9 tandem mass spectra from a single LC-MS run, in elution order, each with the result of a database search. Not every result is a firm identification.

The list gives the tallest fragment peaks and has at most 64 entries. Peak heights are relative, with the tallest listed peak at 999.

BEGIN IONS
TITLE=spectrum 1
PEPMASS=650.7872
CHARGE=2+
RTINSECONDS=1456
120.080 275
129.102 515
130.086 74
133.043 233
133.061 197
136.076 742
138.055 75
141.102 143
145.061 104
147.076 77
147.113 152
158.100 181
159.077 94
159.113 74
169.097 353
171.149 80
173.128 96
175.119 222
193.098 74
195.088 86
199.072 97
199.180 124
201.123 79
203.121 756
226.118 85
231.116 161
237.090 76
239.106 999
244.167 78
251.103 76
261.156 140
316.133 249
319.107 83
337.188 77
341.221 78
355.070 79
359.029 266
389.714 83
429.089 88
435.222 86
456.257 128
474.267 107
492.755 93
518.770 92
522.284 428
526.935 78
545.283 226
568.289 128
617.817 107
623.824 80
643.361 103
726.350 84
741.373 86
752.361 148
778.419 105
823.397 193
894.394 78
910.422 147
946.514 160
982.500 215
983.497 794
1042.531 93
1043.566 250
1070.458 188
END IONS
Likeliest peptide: MVC[Carbamidomethyl]SAYDNVNK
Match probability: 0.98
Formula: C53H85N15O19S2 | Protein match: Mitogen-activated protein kinase 1 (MAPK1, P28482) | Location: 38-48 | Measured neutral mass: 1299.560 Da | Stretches of unproven order: M1-V2, Y6-D7, N8-V9
Interpreted peaks: [(147.113, "y1"), (261.156, "y2"), (474.267, "y4"), (752.361, "y6"), (823.397, "y7"), (910.422, "y8"), (1070.458, "y9"), (231.116, "b2"), (129.102, "y1-18"), (130.086, "y1-17"), (456.257, "y4-18"), (203.121, "a2"), (319.107, "int(C[Carbamidomethyl]SA)"), (133.043, "Imm-C(cam)"), (136.076, "Imm-Y")]

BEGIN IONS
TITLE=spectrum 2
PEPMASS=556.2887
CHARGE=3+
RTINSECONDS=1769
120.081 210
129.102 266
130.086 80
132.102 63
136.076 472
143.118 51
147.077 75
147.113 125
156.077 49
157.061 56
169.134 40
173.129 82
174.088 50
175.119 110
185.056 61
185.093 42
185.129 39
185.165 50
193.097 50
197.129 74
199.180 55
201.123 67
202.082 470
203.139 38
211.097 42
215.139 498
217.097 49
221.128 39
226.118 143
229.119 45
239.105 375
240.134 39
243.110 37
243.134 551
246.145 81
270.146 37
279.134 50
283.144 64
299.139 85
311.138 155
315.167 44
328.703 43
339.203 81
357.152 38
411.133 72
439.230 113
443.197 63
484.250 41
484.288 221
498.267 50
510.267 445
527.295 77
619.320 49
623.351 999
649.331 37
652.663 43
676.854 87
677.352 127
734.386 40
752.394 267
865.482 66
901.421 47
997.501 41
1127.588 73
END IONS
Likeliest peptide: TIFKDFYELEPHK
Match probability: 0.80
Measured neutral mass: 1665.844 Da
Interpreted peaks: [(147.113, "y1"), (510.267, "y4"), (623.351, "y5"), (215.139, "b2"), (752.394, "b6"), (129.102, "y1-18"), (130.086, "y1-17"), (197.129, "b2-18"), (734.386, "b6-18"), (120.081, "Imm-F"), (136.076, "Imm-Y")]

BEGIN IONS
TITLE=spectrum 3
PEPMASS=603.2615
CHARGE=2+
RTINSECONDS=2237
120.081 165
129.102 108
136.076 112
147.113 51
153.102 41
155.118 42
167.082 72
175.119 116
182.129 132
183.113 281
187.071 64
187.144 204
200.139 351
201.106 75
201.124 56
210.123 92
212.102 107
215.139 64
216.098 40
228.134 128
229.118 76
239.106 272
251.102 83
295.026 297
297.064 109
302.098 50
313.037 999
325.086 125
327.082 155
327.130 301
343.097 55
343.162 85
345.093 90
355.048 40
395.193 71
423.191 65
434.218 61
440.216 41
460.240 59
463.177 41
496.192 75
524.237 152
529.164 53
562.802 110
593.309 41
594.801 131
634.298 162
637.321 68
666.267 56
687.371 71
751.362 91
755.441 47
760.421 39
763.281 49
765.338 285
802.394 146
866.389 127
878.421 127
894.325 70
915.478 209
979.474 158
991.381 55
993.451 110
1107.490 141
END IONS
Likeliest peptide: TIPMDGQHFC[Carbamidomethyl]
Match probability: 0.55
Measured neutral mass: 1204.508 Da
Interpreted peaks: [(463.177, "y3"), (763.281, "y6"), (894.325, "y7"), (991.381, "y8"), (496.192, "y8^2"), (215.139, "b2"), (187.144, "a2"), (120.081, "Imm-F")]

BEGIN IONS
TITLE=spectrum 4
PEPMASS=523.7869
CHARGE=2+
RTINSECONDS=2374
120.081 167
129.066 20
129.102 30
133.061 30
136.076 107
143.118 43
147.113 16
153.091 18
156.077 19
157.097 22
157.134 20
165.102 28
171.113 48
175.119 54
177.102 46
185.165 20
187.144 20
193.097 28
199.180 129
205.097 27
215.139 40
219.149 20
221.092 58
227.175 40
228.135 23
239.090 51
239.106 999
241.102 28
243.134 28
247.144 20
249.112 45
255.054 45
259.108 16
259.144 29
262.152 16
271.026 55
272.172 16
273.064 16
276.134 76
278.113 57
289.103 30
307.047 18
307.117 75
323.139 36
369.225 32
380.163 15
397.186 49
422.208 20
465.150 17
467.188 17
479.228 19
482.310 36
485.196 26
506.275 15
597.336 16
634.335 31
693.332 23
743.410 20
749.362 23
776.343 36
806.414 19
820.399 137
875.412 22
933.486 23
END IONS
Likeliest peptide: LLADQMISR
Match probability: 0.90
Formula: C44H79N13O14S | Measured neutral mass: 1045.559 Da | Stretches of unproven order: M6-I7
Interpreted peaks: [(175.119, "y1"), (262.152, "y2"), (506.275, "y4"), (634.335, "y5"), (749.362, "y6"), (820.399, "y7"), (933.486, "y8"), (227.175, "b2"), (199.180, "a2")]

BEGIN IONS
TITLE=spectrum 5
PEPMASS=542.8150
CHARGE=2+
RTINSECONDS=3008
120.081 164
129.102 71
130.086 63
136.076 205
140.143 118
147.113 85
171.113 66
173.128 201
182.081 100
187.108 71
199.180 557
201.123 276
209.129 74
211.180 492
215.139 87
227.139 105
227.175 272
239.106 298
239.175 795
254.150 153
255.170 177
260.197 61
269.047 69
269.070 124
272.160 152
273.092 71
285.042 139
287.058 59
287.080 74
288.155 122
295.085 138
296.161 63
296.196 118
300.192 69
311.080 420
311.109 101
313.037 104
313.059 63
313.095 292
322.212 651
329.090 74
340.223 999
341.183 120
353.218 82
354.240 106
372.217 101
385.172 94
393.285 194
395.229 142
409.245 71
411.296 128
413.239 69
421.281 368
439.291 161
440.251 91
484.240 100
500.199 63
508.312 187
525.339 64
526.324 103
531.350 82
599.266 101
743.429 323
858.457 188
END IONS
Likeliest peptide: LLDPDTAVLK
Match probability: 0.75
Measured neutral mass: 1083.615 Da
Interpreted peaks: [(147.113, "y1"), (260.197, "y2"), (531.350, "y5"), (743.429, "y7"), (372.217, "y7^2"), (858.457, "y8"), (227.175, "b2"), (129.102, "y1-18"), (130.086, "y1-17"), (199.180, "a2")]

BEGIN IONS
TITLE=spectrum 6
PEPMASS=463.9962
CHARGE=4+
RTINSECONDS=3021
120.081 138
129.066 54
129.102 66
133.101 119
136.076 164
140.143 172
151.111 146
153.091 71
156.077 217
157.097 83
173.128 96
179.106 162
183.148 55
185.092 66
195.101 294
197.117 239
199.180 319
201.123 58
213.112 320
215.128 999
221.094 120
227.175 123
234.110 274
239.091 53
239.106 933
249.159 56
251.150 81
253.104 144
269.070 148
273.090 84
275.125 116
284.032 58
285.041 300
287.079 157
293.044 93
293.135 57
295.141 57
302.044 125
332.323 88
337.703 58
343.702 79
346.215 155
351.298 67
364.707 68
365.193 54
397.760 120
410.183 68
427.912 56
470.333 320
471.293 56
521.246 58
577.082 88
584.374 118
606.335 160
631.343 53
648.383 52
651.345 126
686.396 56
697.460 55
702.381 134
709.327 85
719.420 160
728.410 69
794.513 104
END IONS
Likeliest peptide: AGLLHNILPSQSTDLHH
Match probability: 0.90
Formula: C81H129N25O25 | Protein match: DNA-dependent protein kinase catalytic subunit (PRKDC, P78527) | Location: 1461-1477 | Measured neutral mass: 1851.956 Da | Stretches of unproven order: A1-G2, L3-N6, L8-Q11, S12-T13
Interpreted peaks: [(156.077, "y1"), (293.135, "y2"), (136.076, "y3^3"), (521.246, "y4"), (709.327, "y6"), (129.066, "b2"), (606.335, "b6"), (719.420, "b7"), (275.125, "y2-18")]

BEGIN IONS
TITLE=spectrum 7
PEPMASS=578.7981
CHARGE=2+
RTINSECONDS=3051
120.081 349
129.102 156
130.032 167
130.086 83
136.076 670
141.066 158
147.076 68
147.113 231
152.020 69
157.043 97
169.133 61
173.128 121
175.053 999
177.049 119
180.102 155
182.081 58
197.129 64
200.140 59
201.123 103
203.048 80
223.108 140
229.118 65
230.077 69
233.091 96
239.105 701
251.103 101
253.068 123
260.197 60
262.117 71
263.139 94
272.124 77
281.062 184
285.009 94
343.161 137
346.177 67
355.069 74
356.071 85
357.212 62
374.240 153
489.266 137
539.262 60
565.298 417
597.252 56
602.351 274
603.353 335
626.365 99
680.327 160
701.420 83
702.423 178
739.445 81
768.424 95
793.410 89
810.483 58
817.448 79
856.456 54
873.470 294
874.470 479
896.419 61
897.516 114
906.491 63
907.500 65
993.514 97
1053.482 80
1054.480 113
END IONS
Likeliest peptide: YSLLDPSYAK
Match probability: 0.99
Formula: C54H81N11O17 | Protein match: Dolichyl-diphosphooligosaccharide--protein glycosyltransferase subunit STT3A (STT3A, P46977) | Location: 331-340 | Measured neutral mass: 1155.582 Da | Stretches of unproven order: Y1-S2, P6-A9
Interpreted peaks: [(147.113, "y1"), (565.298, "y5"), (680.327, "y6"), (793.410, "y7"), (906.491, "y8"), (251.103, "b2"), (129.102, "y1-18"), (130.086, "y1-17"), (200.140, "y2-18"), (201.123, "y2-17"), (233.091, "b2-18"), (346.177, "b3-18"), (223.108, "a2"), (136.076, "Imm-Y"), (907.500, "y8 iso1")]

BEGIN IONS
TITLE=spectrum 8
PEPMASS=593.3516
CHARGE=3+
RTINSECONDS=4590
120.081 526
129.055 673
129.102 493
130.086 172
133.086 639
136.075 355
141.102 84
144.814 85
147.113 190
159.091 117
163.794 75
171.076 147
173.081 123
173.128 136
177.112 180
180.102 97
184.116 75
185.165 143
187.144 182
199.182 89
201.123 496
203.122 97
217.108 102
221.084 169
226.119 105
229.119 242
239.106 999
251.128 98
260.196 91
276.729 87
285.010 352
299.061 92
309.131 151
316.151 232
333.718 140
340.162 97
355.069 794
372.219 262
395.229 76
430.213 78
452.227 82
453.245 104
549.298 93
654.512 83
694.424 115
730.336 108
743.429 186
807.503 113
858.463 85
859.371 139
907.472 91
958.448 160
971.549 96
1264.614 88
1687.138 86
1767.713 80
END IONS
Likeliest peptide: IKPQNLLLDPDTAVLK
Match probability: 0.90
Formula: C81H140N20O24 | Protein match: Glycogen synthase kinase-3 beta (GSK3B, P49841) | Location: 182-197 | Measured neutral mass: 1777.033 Da | Stretches of unproven order: I1-L6, P10-V14
Interpreted peaks: [(147.113, "y1"), (260.196, "y2"), (743.429, "y7"), (372.219, "y7^2"), (858.463, "y8"), (694.424, "b6"), (807.503, "b7"), (129.102, "y1-18"), (130.086, "y1-17")]

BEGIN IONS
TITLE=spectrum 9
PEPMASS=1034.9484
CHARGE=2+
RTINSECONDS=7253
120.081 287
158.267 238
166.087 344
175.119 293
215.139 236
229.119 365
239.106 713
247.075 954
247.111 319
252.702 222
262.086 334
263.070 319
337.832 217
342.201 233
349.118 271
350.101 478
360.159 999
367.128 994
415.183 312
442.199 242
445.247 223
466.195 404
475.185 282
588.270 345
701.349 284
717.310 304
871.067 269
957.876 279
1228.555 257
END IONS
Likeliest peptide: MDLIDLEDETIDAEVM[Oxidation]NS
Match probability: 0.90
Formula: C84H137N19O37S2 | Protein match: Transitional endoplasmic reticulum ATPase (VCP, P55072) | Location: 427-444 | Measured neutral mass: 2067.882 Da | Stretches of unproven order: M1-D2, I4-D5, E7-E14, M16-S18
Interpreted peaks: [(367.128, "y3"), (466.195, "y4"), (247.075, "b2"), (360.159, "b3"), (588.270, "b5"), (701.349, "b6"), (349.118, "y3-18"), (350.101, "y3-17"), (215.139, "int(TI)"), (229.119, "int(DL)"), (247.111, "int(VM[Oxidation])"), (262.086, "int(M[Oxidation]N)"), (342.201, "int(DLI)"), (415.183, "int(DAEV)")]

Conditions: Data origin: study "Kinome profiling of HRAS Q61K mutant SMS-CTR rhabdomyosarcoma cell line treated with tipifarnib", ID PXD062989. The sample was taken from Homo sapiens. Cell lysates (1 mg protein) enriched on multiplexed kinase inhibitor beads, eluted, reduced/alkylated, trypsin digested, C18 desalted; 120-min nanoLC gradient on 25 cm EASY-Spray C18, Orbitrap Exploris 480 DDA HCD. The protease used was trypsin. Fragmentation: HCD.